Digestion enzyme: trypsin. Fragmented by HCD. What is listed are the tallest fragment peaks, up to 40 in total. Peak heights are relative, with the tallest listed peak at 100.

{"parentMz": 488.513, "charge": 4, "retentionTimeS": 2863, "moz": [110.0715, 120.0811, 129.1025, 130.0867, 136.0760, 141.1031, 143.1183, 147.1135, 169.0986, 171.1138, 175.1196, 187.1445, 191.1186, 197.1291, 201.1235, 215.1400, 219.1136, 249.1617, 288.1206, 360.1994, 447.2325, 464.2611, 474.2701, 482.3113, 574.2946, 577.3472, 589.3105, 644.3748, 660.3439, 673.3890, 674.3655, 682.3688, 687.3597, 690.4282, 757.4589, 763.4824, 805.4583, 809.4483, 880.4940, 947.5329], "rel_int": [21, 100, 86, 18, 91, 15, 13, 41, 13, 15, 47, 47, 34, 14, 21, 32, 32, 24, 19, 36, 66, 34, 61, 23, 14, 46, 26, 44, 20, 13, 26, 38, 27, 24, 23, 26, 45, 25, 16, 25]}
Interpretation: GKIDILVAGIGTGGTISGAGR + a calcium ion in place of two protons (+37.947 Da) (site open) (confidence 40%)
Observed mass: 1950.023 Da
Peak identities:
ion	m/z
b3-H2O^2+	141.1031
b2-NH3	169.0986
y1	175.1196
y4	360.1994
y5	447.2325
b6-H2O	660.3439
b15-H2O^2+	687.3597